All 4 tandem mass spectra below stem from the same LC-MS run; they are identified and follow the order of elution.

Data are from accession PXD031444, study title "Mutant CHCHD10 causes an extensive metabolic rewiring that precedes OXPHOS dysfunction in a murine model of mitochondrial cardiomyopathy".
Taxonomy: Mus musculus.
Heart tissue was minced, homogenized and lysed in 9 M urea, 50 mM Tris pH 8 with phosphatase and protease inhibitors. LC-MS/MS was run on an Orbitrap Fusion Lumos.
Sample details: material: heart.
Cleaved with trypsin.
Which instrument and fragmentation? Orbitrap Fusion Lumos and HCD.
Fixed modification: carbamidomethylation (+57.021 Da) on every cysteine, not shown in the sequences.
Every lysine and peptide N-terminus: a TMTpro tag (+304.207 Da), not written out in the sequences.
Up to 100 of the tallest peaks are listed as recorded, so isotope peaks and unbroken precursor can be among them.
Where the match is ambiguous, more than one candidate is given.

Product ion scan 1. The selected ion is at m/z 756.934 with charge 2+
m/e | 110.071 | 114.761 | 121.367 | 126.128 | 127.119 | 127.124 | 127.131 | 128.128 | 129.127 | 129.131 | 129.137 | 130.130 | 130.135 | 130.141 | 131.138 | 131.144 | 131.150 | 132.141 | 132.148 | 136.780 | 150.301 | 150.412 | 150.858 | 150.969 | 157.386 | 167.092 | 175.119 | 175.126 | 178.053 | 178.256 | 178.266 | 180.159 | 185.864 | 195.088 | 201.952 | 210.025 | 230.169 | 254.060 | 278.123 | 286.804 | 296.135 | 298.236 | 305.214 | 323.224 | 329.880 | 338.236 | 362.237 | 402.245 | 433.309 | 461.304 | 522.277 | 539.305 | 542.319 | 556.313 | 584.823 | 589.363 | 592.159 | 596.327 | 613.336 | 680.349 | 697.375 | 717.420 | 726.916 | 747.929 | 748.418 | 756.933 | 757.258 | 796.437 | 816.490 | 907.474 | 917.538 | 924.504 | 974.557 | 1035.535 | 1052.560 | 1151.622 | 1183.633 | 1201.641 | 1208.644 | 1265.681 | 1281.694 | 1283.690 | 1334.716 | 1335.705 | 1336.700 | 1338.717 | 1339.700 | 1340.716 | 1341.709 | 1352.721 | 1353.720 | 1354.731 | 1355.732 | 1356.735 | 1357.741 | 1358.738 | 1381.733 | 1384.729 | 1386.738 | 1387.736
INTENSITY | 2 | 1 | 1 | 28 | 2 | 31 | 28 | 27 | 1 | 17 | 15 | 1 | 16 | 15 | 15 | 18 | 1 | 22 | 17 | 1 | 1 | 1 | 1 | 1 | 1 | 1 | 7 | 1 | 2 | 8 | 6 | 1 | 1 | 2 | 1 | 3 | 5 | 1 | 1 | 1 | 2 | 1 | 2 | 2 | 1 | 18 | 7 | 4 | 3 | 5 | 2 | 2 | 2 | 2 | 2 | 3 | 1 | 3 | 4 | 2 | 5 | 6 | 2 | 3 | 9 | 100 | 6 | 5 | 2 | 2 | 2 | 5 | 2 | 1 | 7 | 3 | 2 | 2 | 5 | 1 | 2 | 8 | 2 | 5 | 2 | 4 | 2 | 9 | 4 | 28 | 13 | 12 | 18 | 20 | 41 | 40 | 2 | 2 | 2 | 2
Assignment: GVQQVTGHGGLR 99%
Calculated mass: 1511.8493 Da
Taxon: Mus musculus
Order not shown by the fragments: none
Peaks accounted for: 110.071 is imm. H, 126.128 is tag reporter, 127.119 is tag reporter, 127.124 is tag reporter, 127.131 is tag reporter, 128.128 is tag reporter, 129.127 is tag reporter, 129.131 is tag reporter, 129.137 is tag reporter, 130.130 is tag reporter, 130.135 is tag reporter, 130.141 is tag reporter, 131.138 is tag reporter, 131.144 is tag reporter, 131.150 is tag reporter, 132.141 is tag reporter, 132.148 is tag reporter, 175.119 is y1, 278.123 is int(TGH-H2O), 296.135 is int(TGH), 305.214 is cleaved tag, 362.237 is b1, 402.245 is y4, 433.309 is a2, 461.304 is b2, 522.277 is y5-NH3, 539.305 is y5, 556.313 is b8++, 584.823 is b9++, 589.363 is b3, 596.327 is y6, 613.336 is b10++, 680.349 is y7-NH3, 697.375 is y7, 717.420 is b4, 747.929 is precursor-H2O++, 748.418 is precursor-NH3++, 756.933 is precursor++, 796.437 is y8, 816.490 is b5, 907.474 is y9-NH3, 917.538 is b6, 924.504 is y9, 974.557 is b7, 1035.535 is y10-NH3, 1052.560 is y10, 1151.622 is y11, 1208.644 is b10-NH3

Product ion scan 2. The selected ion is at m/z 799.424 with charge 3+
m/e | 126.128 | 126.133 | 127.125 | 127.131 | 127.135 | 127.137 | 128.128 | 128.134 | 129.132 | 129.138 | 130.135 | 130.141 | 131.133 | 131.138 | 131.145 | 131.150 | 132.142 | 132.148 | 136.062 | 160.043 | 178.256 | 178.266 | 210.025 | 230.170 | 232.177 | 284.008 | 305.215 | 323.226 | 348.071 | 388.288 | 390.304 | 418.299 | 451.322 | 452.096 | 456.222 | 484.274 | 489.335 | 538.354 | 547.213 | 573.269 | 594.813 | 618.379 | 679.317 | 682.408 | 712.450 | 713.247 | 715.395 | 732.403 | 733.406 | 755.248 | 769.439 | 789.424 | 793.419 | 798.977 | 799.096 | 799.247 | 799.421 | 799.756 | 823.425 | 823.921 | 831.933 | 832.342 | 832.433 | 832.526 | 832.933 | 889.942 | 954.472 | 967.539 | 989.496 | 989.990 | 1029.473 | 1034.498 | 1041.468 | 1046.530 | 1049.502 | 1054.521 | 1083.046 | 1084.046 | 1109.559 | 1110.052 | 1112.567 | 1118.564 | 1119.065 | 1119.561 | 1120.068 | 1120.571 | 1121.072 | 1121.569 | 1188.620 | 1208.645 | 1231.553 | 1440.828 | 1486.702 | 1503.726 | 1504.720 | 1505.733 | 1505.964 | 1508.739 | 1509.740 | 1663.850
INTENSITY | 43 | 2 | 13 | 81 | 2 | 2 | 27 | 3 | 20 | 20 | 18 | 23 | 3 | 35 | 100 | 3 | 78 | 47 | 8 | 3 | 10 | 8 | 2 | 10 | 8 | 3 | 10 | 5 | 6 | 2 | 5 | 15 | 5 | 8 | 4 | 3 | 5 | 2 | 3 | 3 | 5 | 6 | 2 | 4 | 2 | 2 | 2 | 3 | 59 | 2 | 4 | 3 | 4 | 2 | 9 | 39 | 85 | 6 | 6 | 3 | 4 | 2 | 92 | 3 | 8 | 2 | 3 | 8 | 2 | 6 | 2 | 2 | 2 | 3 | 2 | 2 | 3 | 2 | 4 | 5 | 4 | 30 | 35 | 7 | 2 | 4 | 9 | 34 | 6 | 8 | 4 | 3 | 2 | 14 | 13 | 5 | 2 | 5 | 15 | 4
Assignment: IAEDPSRDGPSPTSGSSK 99%
Calculated mass: 2395.2476 Da
Taxon: Mus musculus
Order not shown by the fragments: P5-D8, G9-S11, P12-T13, G15-S16
Peaks accounted for: 126.128 is tag reporter, 126.133 is tag reporter, 127.125 is tag reporter, 127.131 is tag reporter, 127.135 is tag reporter, 127.137 is tag reporter, 128.128 is tag reporter, 128.134 is tag reporter, 129.132 is tag reporter, 129.138 is tag reporter, 130.135 is tag reporter, 130.141 is tag reporter, 131.133 is tag reporter, 131.138 is tag reporter, 131.145 is tag reporter, 131.150 is tag reporter, 132.142 is tag reporter, 132.148 is tag reporter, 305.215 is cleaved tag, 390.304 is a1, 418.299 is b1, 451.322 is y1, 456.222 is int(DPSR), 484.274 is y7++, 489.335 is b2, 538.354 is y2, 594.813 is b8++, 618.379 is b3, 682.408 is y4, 715.395 is b4-H2O, 733.406 is b4, 769.439 is y5, 793.419 is precursor-H2O+++, 799.421 is precursor+++, 799.756 is precursor+++ iso1, 823.425 is y14-H2O++, 823.921 is y14-H2O++ iso1, 832.433 is y14++, 832.933 is y14++ iso1, 889.942 is y15++, 954.472 is y16++, 967.539 is y7, 989.990 is y17++, 1188.620 is b8, 1208.645 is y10, 1509.740 is b12-NH3, 1663.850 is y14

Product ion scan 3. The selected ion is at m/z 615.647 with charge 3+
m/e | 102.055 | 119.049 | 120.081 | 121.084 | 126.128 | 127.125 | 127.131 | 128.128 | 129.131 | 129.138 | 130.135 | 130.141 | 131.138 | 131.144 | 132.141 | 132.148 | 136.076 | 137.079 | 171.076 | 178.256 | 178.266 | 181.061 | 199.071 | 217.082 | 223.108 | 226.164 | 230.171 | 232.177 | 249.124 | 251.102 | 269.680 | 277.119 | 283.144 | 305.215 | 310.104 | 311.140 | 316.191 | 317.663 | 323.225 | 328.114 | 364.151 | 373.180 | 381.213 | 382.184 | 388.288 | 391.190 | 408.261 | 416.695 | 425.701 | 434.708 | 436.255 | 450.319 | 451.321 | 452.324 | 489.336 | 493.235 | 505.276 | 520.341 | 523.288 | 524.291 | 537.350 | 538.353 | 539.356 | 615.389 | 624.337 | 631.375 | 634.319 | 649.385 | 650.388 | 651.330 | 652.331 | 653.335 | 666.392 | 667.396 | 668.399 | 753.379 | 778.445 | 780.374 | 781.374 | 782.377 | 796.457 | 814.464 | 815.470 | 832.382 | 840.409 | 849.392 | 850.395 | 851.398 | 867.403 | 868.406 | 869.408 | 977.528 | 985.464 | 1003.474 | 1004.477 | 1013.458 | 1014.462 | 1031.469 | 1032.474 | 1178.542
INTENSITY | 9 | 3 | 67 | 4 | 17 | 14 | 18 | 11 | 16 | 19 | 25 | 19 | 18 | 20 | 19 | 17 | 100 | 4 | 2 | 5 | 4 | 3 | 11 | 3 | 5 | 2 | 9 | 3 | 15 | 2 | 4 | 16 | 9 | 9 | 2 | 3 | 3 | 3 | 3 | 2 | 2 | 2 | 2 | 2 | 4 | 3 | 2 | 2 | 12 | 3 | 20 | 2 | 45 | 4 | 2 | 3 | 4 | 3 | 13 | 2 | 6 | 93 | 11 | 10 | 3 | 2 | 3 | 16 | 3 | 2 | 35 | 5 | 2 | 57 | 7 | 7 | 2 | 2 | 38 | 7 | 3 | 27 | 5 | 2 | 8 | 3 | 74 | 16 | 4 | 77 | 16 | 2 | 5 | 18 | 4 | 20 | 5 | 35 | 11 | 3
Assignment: MSEESYFESK 99%
Calculated mass: 1843.9159 Da
Taxon: Mus musculus
Order not shown by the fragments: none
Peaks accounted for: 102.055 is imm. E, 120.081 is imm. F, 121.084 is imm. F iso1, 126.128 is tag reporter, 127.125 is tag reporter, 127.131 is tag reporter, 128.128 is tag reporter, 129.131 is tag reporter, 129.138 is tag reporter, 130.135 is tag reporter, 130.141 is tag reporter, 131.138 is tag reporter, 131.144 is tag reporter, 132.141 is tag reporter, 132.148 is tag reporter, 136.076 is imm. Y, 137.079 is imm. Y iso1, 199.071 is int(SE-H2O), 217.082 is int(SE), 223.108 is int(SY-CO), 226.164 is y1++, 249.124 is int(FE-CO), 251.102 is int(SY), 269.680 is y2++, 277.119 is int(FE), 283.144 is int(YF-CO), 305.215 is cleaved tag, 311.140 is int(YF), 364.151 is int(FES), 408.261 is a1, 436.255 is b1, 451.321 is y1, 452.324 is y1 iso1, 505.276 is b2-H2O, 520.341 is y2-H2O, 523.288 is b2, 524.291 is b2 iso1, 538.353 is y2, 539.356 is y2 iso1, 624.337 is a3, 634.319 is b3-H2O, 649.385 is y3-H2O, 650.388 is y3-H2O iso1, 652.331 is b3, 653.335 is b3 iso1, 667.396 is y3, 668.399 is y3 iso1, 753.379 is a4, 781.374 is b4, 782.377 is b4 iso1, 796.457 is y4-H2O, 814.464 is y4, 815.470 is y4 iso1, 840.409 is a5, 850.395 is b5-H2O, 851.398 is b5-H2O iso1, 868.406 is b5, 869.408 is b5 iso1, 977.528 is y5, 1003.474 is a6, 1004.477 is a6 iso1, 1013.458 is b6-H2O, 1014.462 is b6-H2O iso1, 1031.469 is b6, 1032.474 is b6 iso1, 1178.542 is b7

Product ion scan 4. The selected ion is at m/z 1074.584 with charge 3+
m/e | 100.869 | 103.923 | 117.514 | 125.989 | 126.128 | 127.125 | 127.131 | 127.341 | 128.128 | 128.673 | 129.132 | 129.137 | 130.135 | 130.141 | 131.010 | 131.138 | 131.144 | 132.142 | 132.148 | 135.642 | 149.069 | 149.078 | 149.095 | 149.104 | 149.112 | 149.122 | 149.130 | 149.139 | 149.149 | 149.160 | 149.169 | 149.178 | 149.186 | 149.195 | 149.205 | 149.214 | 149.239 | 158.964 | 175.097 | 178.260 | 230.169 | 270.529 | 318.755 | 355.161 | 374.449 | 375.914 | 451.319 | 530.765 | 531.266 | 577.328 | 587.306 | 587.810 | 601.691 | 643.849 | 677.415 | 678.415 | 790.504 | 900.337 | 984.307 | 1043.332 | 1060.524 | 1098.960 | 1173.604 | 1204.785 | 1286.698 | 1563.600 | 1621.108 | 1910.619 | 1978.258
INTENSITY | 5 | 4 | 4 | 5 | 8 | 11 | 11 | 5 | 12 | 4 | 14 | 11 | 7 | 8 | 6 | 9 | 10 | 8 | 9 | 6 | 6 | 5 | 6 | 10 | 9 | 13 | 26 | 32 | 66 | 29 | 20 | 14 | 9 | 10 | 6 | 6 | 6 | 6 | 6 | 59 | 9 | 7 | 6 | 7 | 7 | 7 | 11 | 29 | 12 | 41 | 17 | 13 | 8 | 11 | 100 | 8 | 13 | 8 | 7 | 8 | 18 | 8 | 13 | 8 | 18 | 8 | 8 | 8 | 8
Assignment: NSAPEQELLLQDTTSVSNSLLPEK 90%
Calculated mass: 3220.7324 Da
Taxon: Mus musculus
Order not shown by the fragments: N1-A3, P4-E7, L10-L20, P22-E23
Peaks accounted for: 126.128 is tag reporter, 127.125 is tag reporter, 127.131 is tag reporter, 128.128 is tag reporter, 129.132 is tag reporter, 129.137 is tag reporter, 130.135 is tag reporter, 130.141 is tag reporter, 131.138 is tag reporter, 131.144 is tag reporter, 132.142 is tag reporter, 132.148 is tag reporter, 355.161 is int(PEQ), 451.319 is y1, 577.328 is b3, 677.415 is y3, 678.415 is y3 iso1, 790.504 is y4, 1060.524 is b7, 1173.604 is b8, 1286.698 is b9